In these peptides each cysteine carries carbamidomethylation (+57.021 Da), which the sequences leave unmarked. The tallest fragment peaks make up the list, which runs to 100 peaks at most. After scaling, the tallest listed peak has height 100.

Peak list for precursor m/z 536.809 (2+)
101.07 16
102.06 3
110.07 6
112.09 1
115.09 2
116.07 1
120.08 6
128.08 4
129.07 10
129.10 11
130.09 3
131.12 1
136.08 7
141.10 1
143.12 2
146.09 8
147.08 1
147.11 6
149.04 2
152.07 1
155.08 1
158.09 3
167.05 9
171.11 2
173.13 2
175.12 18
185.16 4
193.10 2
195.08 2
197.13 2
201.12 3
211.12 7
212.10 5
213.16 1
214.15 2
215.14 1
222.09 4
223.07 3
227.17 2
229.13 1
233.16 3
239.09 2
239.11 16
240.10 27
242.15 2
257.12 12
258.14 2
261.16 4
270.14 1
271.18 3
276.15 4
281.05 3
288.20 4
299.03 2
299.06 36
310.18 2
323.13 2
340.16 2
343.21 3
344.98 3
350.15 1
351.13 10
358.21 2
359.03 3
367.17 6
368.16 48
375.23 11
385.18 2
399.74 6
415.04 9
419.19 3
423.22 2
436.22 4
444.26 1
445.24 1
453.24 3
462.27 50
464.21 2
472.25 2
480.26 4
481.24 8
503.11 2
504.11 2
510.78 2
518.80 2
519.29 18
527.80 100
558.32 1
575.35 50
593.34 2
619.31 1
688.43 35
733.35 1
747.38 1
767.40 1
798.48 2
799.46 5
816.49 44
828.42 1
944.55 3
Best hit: QQQLLSSIR
Confidence in the match: near certain
Lower-ranked matches: -
PTMs: none
Elemental formula: C45H81N15O15
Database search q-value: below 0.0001
Fragment annotation: 175.12 y1, 288.20 y2, 375.23 y3, 462.27 y4, 575.35 y5, 688.43 y6, 816.49 y7, 944.55 y8, 257.12 b2, 385.18 b3, 158.09 y1-17, 271.18 y2-17, 358.21 y3-17, 444.26 y4-18, 445.24 y4-17, 558.32 y5-17, 798.48 y7-18, 799.46 y7-17, 399.74 y7-18^2, 239.11 b2-18, 240.10 b2-17, 367.17 b3-18, 368.16 b3-17, 480.26 b4-18, 481.24 b4-17, 593.34 b5-18, 767.40 b7-18, 101.07 a1, 229.13 a2, 527.80 parent-18^2, 173.13 int. LS-28, 201.12 int. LS, 214.15 int. QL-28, 227.17 int. LL, 242.15 int. QL, 112.09 imm(R-17)

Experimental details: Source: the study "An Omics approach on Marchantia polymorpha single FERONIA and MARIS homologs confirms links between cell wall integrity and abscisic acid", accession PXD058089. The sample is from Marchantia polymorpha. The sample: run type: fraction series; material: thallus with rhizoids; pooled conditions: Tak-1, Tak-2, Mpfer-1, Mpmri-1; extract: strong cation exchange fractionation; fraction: SCX fraction 8. Proteins were subjected to digestion with trypsin. MS instrument: Q Exactive Plus | fragmentation: HCD.